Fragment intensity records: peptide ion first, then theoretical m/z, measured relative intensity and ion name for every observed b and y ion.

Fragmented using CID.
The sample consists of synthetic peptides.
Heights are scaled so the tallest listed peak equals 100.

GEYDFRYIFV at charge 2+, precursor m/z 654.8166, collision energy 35
187.071 : 1% "b2+"
265.155 : 41% "y2+"
349.205 : 1% "y5++"
350.135 : 2% "b3+"
378.239 : 1% "y3+"
465.162 : 1% "b4+"
466.201 : 1% "b7++"
480.253 : 1% "y7++"
522.743 : 8% "b8++"
541.302 : 3% "y4+"
561.785 : 10% "y8++"
596.277 : 100% "b9++"
612.230 : 3% "b5+"
626.306 : 1% "y9++"
697.403 : 4% "y5+"
768.331 : 6% "b6+"
844.472 : 4% "y6+"
931.394 : 5% "b7+"
959.499 : 4% "y7+"
1044.479 : 79% "b8+"
1122.562 : 3% "y8+"
1191.547 : 6% "b9+"

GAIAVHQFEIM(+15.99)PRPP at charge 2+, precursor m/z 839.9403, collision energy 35
313.187 : 5% "b4+"
339.190 : 1% "b7++"
369.224 : 3% "y3+"
412.255 : 4% "b5+"
428.223 : 1% "y7++"
466.277 : 15% "y4+"
477.246 : 1% "b9++"
533.788 : 2% "b10++"
549.314 : 12% "b6+"
607.305 : 5% "b11++"
613.313 : 17% "y5+"
634.316 : 13% "y10++"
677.373 : 10% "b7+"
683.850 : 10% "y11++"
719.369 : 8% "y12++"
726.397 : 18% "y6+"
733.882 : 14% "b13++"
782.409 : 100% "b14++"
811.430 : 20% "y14++"
824.441 : 14% "b8+"
855.439 : 5% "y7+"
953.484 : 9% "b9+"
1002.508 : 28% "y8+"
1066.568 : 14% "b10+"
1130.566 : 13% "y9+"
1213.603 : 27% "b11+"
1267.625 : 17% "y10+"
1310.656 : 1% "b12+"
1366.694 : 3% "y11+"
1437.731 : 1% "y12+"
1466.757 : 4% "b13+"

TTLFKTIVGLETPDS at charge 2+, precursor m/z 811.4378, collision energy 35
316.187 : 1% "b3+"
318.130 : 40% "y3+"
403.245 : 1% "b7++"
419.177 : 26% "y4+"
452.779 : 1% "b8++"
463.255 : 3% "b4+"
481.289 : 1% "b9++"
537.832 : 1% "b10++"
548.220 : 19% "y5+"
580.314 : 1% "y11++"
591.350 : 4% "b5+"
602.353 : 1% "b11++"
652.877 : 5% "b12++"
653.848 : 3% "y12++"
661.304 : 4% "y6+"
692.398 : 5% "b6+"
701.403 : 5% "b13++"
710.390 : 9% "y13++"
718.325 : 64% "y7+"
758.917 : 5% "b14++"
760.914 : 1% "y14++"
805.482 : 1% "b7+"
817.394 : 2% "y8+"
904.550 : 100% "b8+"
930.478 : 2% "y9+"
961.572 : 5% "b9+"
1031.526 : 8% "y10+"
1074.656 : 63% "b10+"
1159.620 : 4% "y11+"
1203.698 : 43% "b11+"
1304.746 : 42% "b12+"
1306.689 : 6% "y12+"
1401.799 : 1% "b13+"
1419.773 : 1% "y13+"
1516.826 : 1% "b14+"

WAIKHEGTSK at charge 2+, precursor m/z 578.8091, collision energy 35
234.145 : 6% "y2+"
258.124 : 52% "b2+"
261.132 : 1% "y5++"
329.661 : 2% "y6++"
335.193 : 5% "y3+"
371.208 : 23% "b3+"
383.206 : 1% "b6++"
392.214 : 23% "y4+"
411.716 : 1% "b7++"
450.251 : 45% "y8++"
462.240 : 7% "b8++"
485.769 : 31% "y9++"
499.303 : 10% "b4+"
505.756 : 16% "b9++"
521.257 : 29% "y5+"
636.362 : 4% "b5+"
658.315 : 100% "y6+"
765.404 : 25% "b6+"
786.410 : 53% "y7+"
822.426 : 5% "b7+"
899.495 : 50% "y8+"
923.473 : 10% "b8+"
970.532 : 19% "y9+"
1010.505 : 19% "b9+"

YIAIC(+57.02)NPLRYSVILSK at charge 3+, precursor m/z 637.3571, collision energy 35
234.145 : 1% "y2+"
277.155 : 6% "b2+"
280.194 : 1% "y5++"
347.229 : 1% "y3+"
348.192 : 2% "b3+"
405.242 : 1% "y7++"
460.313 : 1% "y4+"
461.276 : 1% "b4+"
483.293 : 1% "y8++"
539.835 : 1% "y9++"
551.297 : 1% "b9++"
559.381 : 2% "y5+"
588.361 : 1% "y10++"
621.307 : 1% "b5+"
645.382 : 1% "y11++"
646.413 : 1% "y6+"
676.345 : 1% "b11++"
725.398 : 11% "y12++"
725.879 : 11% "b12++"
735.349 : 1% "b6+"
781.940 : 10% "y13++"
782.421 : 10% "b13++"
809.477 : 1% "y7+"
817.458 : 100% "y14++"
838.963 : 1% "b14++"
874.000 : 2% "y15++"
945.486 : 1% "b8+"
965.578 : 1% "y8+"
1175.715 : 1% "y10+"
1289.758 : 1% "y11+"

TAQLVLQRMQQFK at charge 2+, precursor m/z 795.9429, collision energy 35
294.181 : 19% "y2+"
301.151 : 17% "b3+"
414.235 : 26% "b4+"
419.224 : 1% "y6++"
422.240 : 13% "y3+"
455.777 : 6% "b8++"
483.253 : 3% "y7++"
513.303 : 19% "b5+"
521.297 : 2% "b9++"
539.795 : 3% "y8++"
550.298 : 9% "y4+"
585.327 : 12% "b10++"
589.329 : 11% "y9++"
626.387 : 14% "b6+"
645.871 : 27% "y10++"
649.356 : 38% "b11++"
681.339 : 33% "y5+"
709.900 : 38% "y11++"
722.890 : 15% "b12++"
745.419 : 20% "y12++"
754.446 : 11% "b7+"
837.440 : 41% "y6+"
910.547 : 36% "b8+"
965.499 : 49% "y7+"
1041.587 : 45% "b9+"
1078.583 : 100% "y8+"
1169.646 : 68% "b10+"
1177.651 : 44% "y9+"
1290.735 : 27% "y10+"
1297.704 : 61% "b11+"
1418.794 : 2% "y11+"
1444.773 : 29% "b12+"

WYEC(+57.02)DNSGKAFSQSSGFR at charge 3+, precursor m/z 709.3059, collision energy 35
277.140 : 2% "y5++"
322.187 : 14% "y2+"
341.169 : 3% "y6++"
350.150 : 6% "b2+"
379.209 : 6% "y3+"
384.685 : 1% "y7++"
458.220 : 5% "y8++"
466.241 : 9% "y4+"
479.193 : 9% "b3+"
493.738 : 2% "y9++"
553.273 : 18% "y5+"
557.786 : 1% "y10++"
570.724 : 5% "b9++"
586.296 : 12% "y11++"
606.243 : 6% "b10++"
629.812 : 9% "y12++"
639.223 : 3% "b4+"
679.777 : 13% "b11++"
681.331 : 32% "y6+"
686.834 : 19% "y13++"
723.293 : 4% "b12++"
744.347 : 11% "y14++"
754.250 : 4% "b5+"
768.363 : 24% "y7+"
824.363 : 22% "y15++"
868.293 : 4% "b6+"
874.354 : 2% "b15++"
888.884 : 100% "y16++"
902.865 : 8% "b16++"
915.432 : 7% "y8+"
970.416 : 21% "y17++"
986.469 : 5% "y9+"
1012.346 : 3% "b8+"
1114.564 : 1% "y10+"
1140.442 : 2% "b9+"
1171.585 : 1% "y11+"
1211.479 : 1% "b10+"
1358.547 : 1% "b11+"
1372.660 : 1% "y13+"
1445.579 : 1% "b12+"

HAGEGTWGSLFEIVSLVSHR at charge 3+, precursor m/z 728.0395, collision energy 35
198.087 : 1% "b4++"
209.103 : 4% "b2+"
266.125 : 1% "b3+"
277.122 : 4% "b6++"
306.185 : 1% "y5++"
312.178 : 6% "y2+"
349.701 : 3% "y6++"
370.162 : 1% "b7++"
395.167 : 5% "b4+"
398.672 : 2% "b8++"
399.210 : 26% "y3+"
399.235 : 26% "y7++"
442.188 : 2% "b9++"
452.189 : 2% "b5+"
455.777 : 4% "y8++"
498.278 : 33% "y4+"
520.298 : 3% "y9++"
553.237 : 5% "b6+"
572.265 : 6% "b11++"
593.833 : 6% "y10++"
611.362 : 22% "y5+"
636.786 : 10% "b12++"
650.375 : 3% "y11++"
693.328 : 17% "b13++"
693.891 : 17% "y12++"
698.394 : 63% "y6+"
722.401 : 1% "y13++"
739.316 : 5% "b7+"
742.862 : 4% "b14++"
786.378 : 8% "b15++"
796.337 : 5% "b8+"
797.463 : 49% "y7+"
815.441 : 11% "y14++"
883.369 : 10% "b9+"
892.454 : 5% "b17++"
894.476 : 22% "y16++"
910.547 : 20% "y8+"
935.970 : 3% "b18++"
958.997 : 10% "y17++"
987.508 : 100% "y18++"
996.453 : 23% "b10+"
1004.500 : 4% "b19++"
1039.589 : 14% "y9+"
1143.522 : 11% "b11+"
1186.658 : 9% "y10+"
1272.564 : 17% "b12+"
1299.742 : 1% "y11+"
1385.648 : 5% "b13+"
1386.774 : 4% "y12+"
1443.795 : 1% "y13+"
1484.717 : 2% "b14+"
1571.749 : 1% "b15+"
1629.875 : 1% "y14+"
1783.901 : 1% "b17+"
1870.933 : 1% "b18+"

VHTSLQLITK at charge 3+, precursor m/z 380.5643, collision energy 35
147.113 : 3% "y1+"
181.126 : 1% "y3++"
213.111 : 1% "b4++"
237.668 : 17% "y4++"
248.160 : 11% "y2+"
269.653 : 9% "b5++"
301.697 : 15% "y5++"
333.682 : 100% "b6++"
338.182 : 2% "b3+"
358.239 : 3% "y6++"
361.245 : 47% "y3+"
390.224 : 23% "b7++"
401.755 : 1% "y7++"
425.214 : 9% "b4+"
446.766 : 11% "b8++"
452.279 : 1% "y8++"
474.329 : 82% "y4+"
497.290 : 5% "b9++"
538.298 : 21% "b5+"
602.387 : 18% "y5+"
666.357 : 14% "b6+"
715.471 : 1% "y6+"
779.441 : 2% "b7+"
892.525 : 1% "b8+"

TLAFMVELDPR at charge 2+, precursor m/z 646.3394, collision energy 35
215.139 : 9% "b2+"
272.172 : 100% "y2+"
286.176 : 12% "b3+"
315.166 : 1% "y5++"
387.199 : 28% "y3+"
430.221 : 1% "y7++"
433.245 : 10% "b4+"
500.283 : 17% "y4+"
503.755 : 3% "y8++"
539.273 : 11% "y9++"
564.285 : 16% "b5+"
595.816 : 2% "y10++"
629.325 : 48% "y5+"
663.353 : 13% "b6+"
728.394 : 43% "y6+"
792.396 : 13% "b7+"
859.434 : 34% "y7+"
905.480 : 31% "b8+"
1006.503 : 25% "y8+"
1020.507 : 71% "b9+"
1077.540 : 34% "y9+"
1117.560 : 2% "b10+"
1190.624 : 1% "y10+"

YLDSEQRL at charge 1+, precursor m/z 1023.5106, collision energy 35
392.182 : 1% "b3+"
416.262 : 25% "y3+"
479.214 : 1% "b4+"
545.304 : 2% "y4+"
608.256 : 2% "b5+"
632.336 : 100% "y5+"
736.315 : 1% "b6+"
747.363 : 7% "y6+"
860.447 : 1% "y7+"
892.416 : 14% "b7+"